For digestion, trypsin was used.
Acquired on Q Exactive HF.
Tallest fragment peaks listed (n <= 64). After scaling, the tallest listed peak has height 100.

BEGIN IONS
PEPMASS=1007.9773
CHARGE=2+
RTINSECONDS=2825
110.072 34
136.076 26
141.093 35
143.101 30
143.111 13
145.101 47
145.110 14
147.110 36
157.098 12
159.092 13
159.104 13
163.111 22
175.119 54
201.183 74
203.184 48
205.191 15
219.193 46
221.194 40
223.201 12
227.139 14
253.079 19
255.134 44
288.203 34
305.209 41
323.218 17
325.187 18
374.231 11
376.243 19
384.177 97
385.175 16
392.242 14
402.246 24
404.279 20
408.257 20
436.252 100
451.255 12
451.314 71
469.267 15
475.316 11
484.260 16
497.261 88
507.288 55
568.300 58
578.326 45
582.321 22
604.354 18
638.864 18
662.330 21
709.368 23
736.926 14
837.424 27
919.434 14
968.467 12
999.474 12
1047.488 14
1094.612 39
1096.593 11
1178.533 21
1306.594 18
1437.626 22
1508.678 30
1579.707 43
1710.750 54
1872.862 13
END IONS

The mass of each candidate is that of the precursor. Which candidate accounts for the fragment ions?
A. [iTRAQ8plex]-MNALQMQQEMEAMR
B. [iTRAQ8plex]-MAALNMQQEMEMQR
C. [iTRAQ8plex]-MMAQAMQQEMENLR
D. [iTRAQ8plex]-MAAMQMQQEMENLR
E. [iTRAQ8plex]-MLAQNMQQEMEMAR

Answer: D, [iTRAQ8plex]-MAAMQMQQEMENLR. How many b and y ions match? 3 for A, 7 for B, 11 for C, 17 for D and 3 for E.

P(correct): 0.99
Peaks accounted for:
mz,ion
175.119,y1
288.203,y2
402.246,y3
408.257,a1
436.252,b1
507.288,b2
578.326,b3
662.330,y5
709.368,b4
837.424,b5
919.434,y7
968.467,b6
999.474,parent-NH3++
1047.488,y8
1178.533,y9
1306.594,y10
1437.626,y11
1508.678,y12
1579.707,y13